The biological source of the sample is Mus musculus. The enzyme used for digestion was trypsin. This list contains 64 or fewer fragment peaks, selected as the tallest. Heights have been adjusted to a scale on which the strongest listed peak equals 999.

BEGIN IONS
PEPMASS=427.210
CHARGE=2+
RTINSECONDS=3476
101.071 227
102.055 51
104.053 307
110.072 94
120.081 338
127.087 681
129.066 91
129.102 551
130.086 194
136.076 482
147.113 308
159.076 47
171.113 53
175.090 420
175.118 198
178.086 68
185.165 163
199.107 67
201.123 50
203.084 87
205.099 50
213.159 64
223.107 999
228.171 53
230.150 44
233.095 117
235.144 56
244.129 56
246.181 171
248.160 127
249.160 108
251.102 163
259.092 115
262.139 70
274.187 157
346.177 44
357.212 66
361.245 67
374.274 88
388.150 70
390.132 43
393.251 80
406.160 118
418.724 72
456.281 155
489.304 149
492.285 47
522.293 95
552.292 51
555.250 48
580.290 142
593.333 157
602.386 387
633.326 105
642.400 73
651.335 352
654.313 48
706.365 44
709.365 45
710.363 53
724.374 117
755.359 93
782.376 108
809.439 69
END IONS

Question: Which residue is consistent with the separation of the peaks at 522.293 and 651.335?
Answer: With a residue mass of 129.043, glutamate (E) matches the gap of 129.042.

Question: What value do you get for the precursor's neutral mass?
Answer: 852.405 Da, calculated as (m/z − 1.00728) × 2.

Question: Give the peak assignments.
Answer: 102.055 [immonium E]; 104.053 [immonium M]; 120.081 [immonium F]; 129.102 [y1-H2O]; 130.086 [y1-NH3]; 147.113 [y1]; 175.090 [a2]; 203.084 [b2]; 228.171 [y2-H2O]; 246.181 [y2]; 388.150 [internal-EEF-H2O]; 390.132 [internal-MEE]; 393.251 [y3]; 406.160 [internal-EEF]; 522.293 [y4]; 633.326 [y5-H2O]; 651.335 [y5]; 782.376 [y6]

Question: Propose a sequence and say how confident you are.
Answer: AMEEFVK
Reliability: confident